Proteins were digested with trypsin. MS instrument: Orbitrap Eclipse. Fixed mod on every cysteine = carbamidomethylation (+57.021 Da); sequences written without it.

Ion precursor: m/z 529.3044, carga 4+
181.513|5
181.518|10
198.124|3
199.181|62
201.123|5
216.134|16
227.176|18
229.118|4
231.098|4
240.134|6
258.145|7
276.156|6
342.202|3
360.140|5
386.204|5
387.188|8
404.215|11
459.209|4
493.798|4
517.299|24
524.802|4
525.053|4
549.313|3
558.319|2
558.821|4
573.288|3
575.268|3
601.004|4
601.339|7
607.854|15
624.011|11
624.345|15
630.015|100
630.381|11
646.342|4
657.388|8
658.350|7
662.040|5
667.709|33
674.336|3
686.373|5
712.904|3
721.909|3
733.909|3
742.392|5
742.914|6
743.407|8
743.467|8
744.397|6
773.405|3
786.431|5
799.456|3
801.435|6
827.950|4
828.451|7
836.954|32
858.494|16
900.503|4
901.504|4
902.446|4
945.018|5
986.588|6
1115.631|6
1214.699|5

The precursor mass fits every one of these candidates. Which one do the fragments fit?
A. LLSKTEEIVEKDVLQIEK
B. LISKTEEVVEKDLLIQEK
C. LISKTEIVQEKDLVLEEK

Chosen: B (LISKTEEVVEKDLLIQEK). Matched b and y ions: 14 for A, 25 for B and 8 for C.

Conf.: 99%
Fragment annotation: 630.02 (y16³⁺) | 199.18 (a2) | 667.71 (y17³⁺) | 836.95 (y14²⁺) | 517.30 (y4) | 227.18 (b2) | 858.49 (y7) | 216.13 (int. SK) | 607.85 (y10²⁺) | 630.38 (y5) | 404.22 (y3) | 657.39 (y11²⁺) | 387.19 (y3-NH3) | 743.47 (y6) | 601.34 (y15³⁺+i) | 258.15 (y2-H2O) | 828.45 (y14-H2O²⁺+i) | 986.59 (y8) | 801.44 (b7) | 742.91 (b13²⁺) | 276.16 (y2) | 1115.63 (y9) | 1214.70 (y10) | 360.14 (int. TEE) | 201.12 (int. IS) | 386.20 (y3-H2O) | 686.37 (b12²⁺) | 786.43 (y13²⁺) | 231.10 (int. TE) | 601.00 (y15³⁺) | 827.95 (y14-H2O²⁺) | 229.12 (int. EV) | 493.80 (y8²⁺) | 901.50 (b8+i) | 900.50 (b8) | 525.05 (precursor-NH3⁴⁺) | 459.21 (int. TEEV) | 524.80 (precursor-H2O⁴⁺) | 799.46 (b14²⁺) | 712.90 (y12-H2O²⁺) | 733.91 (b13-H2O²⁺) | 721.91 (y12²⁺) | 549.31 (y9-H2O²⁺) | 198.12 (int. SK-H2O) | 342.20 (int. DLL) | 558.32 (y9²⁺)